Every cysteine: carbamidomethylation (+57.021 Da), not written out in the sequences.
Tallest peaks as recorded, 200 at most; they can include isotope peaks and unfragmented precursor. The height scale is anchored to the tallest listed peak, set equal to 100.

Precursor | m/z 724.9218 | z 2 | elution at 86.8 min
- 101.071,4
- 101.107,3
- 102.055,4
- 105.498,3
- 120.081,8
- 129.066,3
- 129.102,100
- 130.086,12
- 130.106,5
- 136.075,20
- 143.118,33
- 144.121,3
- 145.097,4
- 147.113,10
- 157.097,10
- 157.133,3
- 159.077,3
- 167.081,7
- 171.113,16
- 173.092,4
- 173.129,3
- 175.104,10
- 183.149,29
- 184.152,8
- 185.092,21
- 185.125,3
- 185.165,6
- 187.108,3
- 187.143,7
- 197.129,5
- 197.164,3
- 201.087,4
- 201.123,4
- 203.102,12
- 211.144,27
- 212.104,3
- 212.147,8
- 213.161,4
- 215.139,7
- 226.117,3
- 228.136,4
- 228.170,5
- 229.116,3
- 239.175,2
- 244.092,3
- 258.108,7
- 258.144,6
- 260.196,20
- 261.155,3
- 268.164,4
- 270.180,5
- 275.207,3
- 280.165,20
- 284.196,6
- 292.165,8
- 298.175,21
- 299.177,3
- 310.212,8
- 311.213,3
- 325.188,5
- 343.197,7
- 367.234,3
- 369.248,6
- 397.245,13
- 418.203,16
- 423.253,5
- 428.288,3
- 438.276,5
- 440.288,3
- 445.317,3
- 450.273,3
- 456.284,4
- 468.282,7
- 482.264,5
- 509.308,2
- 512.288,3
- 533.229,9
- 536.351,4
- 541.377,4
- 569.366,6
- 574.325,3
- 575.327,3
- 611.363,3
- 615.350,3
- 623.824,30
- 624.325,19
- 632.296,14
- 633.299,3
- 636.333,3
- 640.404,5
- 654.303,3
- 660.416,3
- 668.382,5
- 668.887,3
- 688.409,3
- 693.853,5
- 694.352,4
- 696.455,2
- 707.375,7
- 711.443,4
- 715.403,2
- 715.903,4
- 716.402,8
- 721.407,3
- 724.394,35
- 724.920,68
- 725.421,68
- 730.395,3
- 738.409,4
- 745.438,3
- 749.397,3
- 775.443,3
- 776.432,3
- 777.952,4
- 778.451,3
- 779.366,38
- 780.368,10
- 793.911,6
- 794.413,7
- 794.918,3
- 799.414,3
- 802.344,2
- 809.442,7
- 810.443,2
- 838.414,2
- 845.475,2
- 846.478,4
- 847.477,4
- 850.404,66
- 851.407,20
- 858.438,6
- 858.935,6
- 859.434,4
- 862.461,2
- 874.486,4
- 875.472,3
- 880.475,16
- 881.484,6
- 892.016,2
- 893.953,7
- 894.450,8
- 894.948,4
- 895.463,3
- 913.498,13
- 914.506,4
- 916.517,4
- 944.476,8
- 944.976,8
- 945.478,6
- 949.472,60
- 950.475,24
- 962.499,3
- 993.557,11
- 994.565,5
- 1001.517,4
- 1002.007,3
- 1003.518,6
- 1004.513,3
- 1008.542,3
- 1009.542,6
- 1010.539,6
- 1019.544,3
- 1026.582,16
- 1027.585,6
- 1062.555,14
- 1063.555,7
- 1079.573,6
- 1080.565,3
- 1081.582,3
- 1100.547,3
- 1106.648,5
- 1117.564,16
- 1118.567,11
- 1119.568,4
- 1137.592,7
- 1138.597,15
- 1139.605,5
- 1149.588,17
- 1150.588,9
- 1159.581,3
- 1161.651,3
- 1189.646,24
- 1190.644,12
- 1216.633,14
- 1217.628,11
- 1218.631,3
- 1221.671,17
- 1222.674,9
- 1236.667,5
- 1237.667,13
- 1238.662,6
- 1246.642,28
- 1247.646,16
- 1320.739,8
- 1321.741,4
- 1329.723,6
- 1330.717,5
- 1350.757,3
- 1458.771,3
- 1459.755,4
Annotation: 260.20 is y2+, 423.25 is y3+, 536.35 is y4+, 738.41 is y6+, 809.44 is y7+, 880.48 is y8+, 993.56 is y9+, 1106.65 is y10+, 1221.67 is y11+, 1320.74 is y12+, 228.17 is b2+, 343.20 is b3+, 456.28 is b4+, 569.37 is b5+, 640.40 is b6+, 711.44 is b7+, 913.50 is b9+, 1026.58 is b10+, 1189.65 is b11+, 862.46 is y8-H2O+, 211.14 is b2-NH3+, 325.19 is b3-H2O+, 438.28 is b4-H2O+, 1009.54 is b10-NH3+, 101.11 is a1+, 428.29 is a4+, 1161.65 is a11+, 716.40 is precursor-NH3++, 724.92 is precursor++, 369.25 is internal LLAA, 136.08 is immonium Y, 212.15 is b2-NH3+ iso1, 725.42 is precursor++ iso1, 810.44 is y7+ iso1, 881.48 is y8+ iso1, 914.51 is b9+ iso1, 994.57 is y9+ iso1, 1010.54 is b10-NH3+ iso1, 1027.59 is b10+ iso1, 1190.64 is b11+ iso1, 1222.67 is y11+ iso1, 1321.74 is y12+ iso1
Proposed sequence: KVDLLAASDLYKL (prob. 99%)
PTMs: none
Molecular formula: C67H113N15O20
Calculated mass: 1447.8286 Da
Mass error: +0.3 ppm
Bond coverage: 10 of 12
Residues the ladder does not order: S8-D9, K12-L13
Another precursor seems to contribute: TTPSIVAFVDGGER (2+, m/z 724.87): 203.10 is b2+, 418.20 is y4+, 533.23 is y5+, 632.30 is y6+, 779.37 is y7+, 850.40 is y8+, 916.52 is b9+, 949.47 is y9+, 1062.56 is y10+, 1149.59 is y11+, 1246.64 is y12+

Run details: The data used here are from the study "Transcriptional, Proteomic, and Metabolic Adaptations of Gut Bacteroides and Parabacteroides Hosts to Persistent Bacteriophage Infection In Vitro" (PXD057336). The digest was prepared with trypsin. Data were collected with HCD fragmentation on Orbitrap Exploris 480.